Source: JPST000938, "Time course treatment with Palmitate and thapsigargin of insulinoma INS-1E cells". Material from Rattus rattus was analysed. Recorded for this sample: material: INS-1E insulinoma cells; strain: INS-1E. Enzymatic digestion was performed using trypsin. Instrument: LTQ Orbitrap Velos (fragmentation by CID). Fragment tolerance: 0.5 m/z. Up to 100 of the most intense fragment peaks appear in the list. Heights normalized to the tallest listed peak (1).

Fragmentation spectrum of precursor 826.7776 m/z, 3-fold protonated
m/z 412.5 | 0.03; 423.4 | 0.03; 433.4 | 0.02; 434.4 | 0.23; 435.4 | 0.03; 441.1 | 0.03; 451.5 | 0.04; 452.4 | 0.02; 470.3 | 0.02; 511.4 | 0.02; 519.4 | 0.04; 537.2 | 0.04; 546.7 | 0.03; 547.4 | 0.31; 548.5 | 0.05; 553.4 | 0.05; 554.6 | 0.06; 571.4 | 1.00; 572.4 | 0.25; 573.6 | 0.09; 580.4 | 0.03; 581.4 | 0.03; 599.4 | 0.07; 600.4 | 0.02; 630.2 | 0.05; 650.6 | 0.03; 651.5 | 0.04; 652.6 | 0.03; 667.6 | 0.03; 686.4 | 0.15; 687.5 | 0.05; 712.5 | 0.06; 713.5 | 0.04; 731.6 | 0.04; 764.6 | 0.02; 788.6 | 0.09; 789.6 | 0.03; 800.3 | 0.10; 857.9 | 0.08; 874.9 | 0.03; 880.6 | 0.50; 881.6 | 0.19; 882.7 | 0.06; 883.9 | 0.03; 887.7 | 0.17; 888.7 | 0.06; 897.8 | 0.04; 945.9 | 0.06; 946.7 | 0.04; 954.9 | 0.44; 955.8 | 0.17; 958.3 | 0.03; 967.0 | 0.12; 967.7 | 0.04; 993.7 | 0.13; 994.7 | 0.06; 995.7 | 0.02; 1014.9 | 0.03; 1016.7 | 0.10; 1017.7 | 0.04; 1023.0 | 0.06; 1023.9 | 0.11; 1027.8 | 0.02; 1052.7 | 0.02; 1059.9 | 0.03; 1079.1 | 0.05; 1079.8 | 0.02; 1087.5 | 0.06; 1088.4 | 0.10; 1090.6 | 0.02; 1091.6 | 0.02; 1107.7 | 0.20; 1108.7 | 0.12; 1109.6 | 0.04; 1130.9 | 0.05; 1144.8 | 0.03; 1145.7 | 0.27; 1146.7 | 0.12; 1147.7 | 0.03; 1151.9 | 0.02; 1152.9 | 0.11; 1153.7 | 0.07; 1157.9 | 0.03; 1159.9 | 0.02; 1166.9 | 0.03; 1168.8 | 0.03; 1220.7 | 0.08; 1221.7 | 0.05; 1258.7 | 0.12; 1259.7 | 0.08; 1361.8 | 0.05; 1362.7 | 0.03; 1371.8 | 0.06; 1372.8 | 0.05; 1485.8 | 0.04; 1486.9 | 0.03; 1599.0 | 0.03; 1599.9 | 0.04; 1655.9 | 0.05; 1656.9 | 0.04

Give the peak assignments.
571.4 y5 | 880.6 y8 | 954.9 b15(2+) | 547.4 b2 | 1145.7 b8 | 572.4 y5 isotope | 434.4 b1 | 1107.7 y10 | 881.6 y8 isotope | 887.7 b6 | 686.4 y6 | 993.7 y9 | 1146.7 b8 isotope | 967.0 y18(2+) | 1108.7 y10 isotope | 1258.7 b9 | 1152.9 b19(2+) | 1016.7 b7 | 800.3 b12(2+) | 788.6 b5 | 1259.7 b9 isotope | 1220.7 y11 | 888.7 b6 isotope | 994.7 y9 isotope | 1371.8 b10 | 1372.8 b10 isotope | 548.5 b2 isotope | 687.5 y6 isotope | 553.4 y5-H2O | 1221.7 y11 isotope | 1017.7 b7 isotope | 731.6 b4 | 1485.8 b11 | 1599.9 b12 isotope | 1599.0 b12 | 1486.9 b11 isotope | 667.6 y12(2+) | 789.6 b5 isotope | 435.4 b1 isotope | 1059.9 b17(2+)

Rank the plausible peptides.
(+304.21)-ELPSGVEELLNLGHDPLADR
Match probability: 0.99

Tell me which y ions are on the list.
y5, y6, y8, y9, y10, y11, y12 and y18.